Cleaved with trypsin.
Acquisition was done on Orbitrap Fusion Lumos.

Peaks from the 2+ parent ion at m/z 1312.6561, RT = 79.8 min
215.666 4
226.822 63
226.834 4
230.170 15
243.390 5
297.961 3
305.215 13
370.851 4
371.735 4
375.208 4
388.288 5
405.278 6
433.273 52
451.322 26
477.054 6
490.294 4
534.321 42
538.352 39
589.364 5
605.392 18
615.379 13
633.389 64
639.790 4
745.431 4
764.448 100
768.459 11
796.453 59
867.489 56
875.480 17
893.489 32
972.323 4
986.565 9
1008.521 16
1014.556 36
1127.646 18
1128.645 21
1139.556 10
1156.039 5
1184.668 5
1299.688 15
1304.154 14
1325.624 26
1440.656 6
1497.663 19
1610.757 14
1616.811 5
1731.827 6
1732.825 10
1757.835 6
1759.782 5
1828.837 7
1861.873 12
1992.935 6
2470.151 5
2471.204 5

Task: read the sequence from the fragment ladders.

For the precursor at m/z 1312.6561 in charge state 2+, the neutral mass is 2623.298 Da.

y ladder, read from the C-terminal end, beginning with water plus a proton (19.018):
y1 451.322: +432.304 = K(+304.21)
y2 538.352: +87.030 = S
y4 764.448: +226.096 = possibly E + P
y5 893.489: +129.041 = E
y6 1008.521: +115.032 = D
y7 1139.556: +131.035 = M
y(n) 1325.624: +186.068 = possibly W, or A + D, or E + G
y(n) 1440.656: +115.032 = D
y(n) 1497.663: +57.007 = G
y(n) 1610.757: +113.094 = L/I
y(n) 1757.835: +147.078 = F
The gap from the last y ion to the whole peptide (MH+) is 866.47, which corresponds to an unread stretch

b series, N-terminal residue first, counted from a proton (1.007):
b1 433.273: +432.266 = Q with the terminal +304.21
b2 534.321: +101.048 = T
b3 633.389: +99.068 = V
b4 796.453: +163.064 = Y
b5 867.489: +71.036 = A
b6 1014.556: +147.067 = F
b7 1127.646: +113.090 = L/I
b8 1184.668: +57.022 = G
b9 1299.688: +115.020 = D
b(n) 1616.811: +317.123 = possibly M + W
b(n) 1731.827: +115.016 = D

Combined: (tmtpro)-QTVYAFLGD<gap 186.068>MDE<gap 226.096>SK(tmtpro). These steps give only the mass of each gap. Each L may be isoleucine.

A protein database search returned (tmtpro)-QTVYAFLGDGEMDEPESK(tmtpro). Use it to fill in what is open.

Gap 186.068 -> GE (186.064)
Gap 226.096 -> PE (226.095)
Total: 2623.297 Da calculated, 2623.298 Da from the precursor.

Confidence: confident, 99%
Marked peaks: 305.215 is tag ion, 405.278 is a1+, 433.273 is b1+, 451.322 is y1+, 534.321 is b2+, 538.352 is y2+, 605.392 is a3+, 615.379 is b3-H2O+, 633.389 is b3+, 764.448 is y4+, 768.459 is a4+, 796.453 is b4+, 867.489 is b5+, 875.480 is y5-H2O+, 893.489 is y5+, 986.565 is a6+, 1008.521 is y6+, 1014.556 is b6+, 1127.646 is b7+, 1128.645 is b7+ iso1, 1139.556 is y7+, 1184.668 is b8+, 1299.688 is b9+, 1304.154 is prec-NH3++, 1325.624 is y9+, 1440.656 is y10+, 1497.663 is y11+, 1610.757 is y12+, 1616.811 is b12+, 1731.827 is b13+, 1732.825 is b13+ iso1, 1757.835 is y13+, 1828.837 is y14+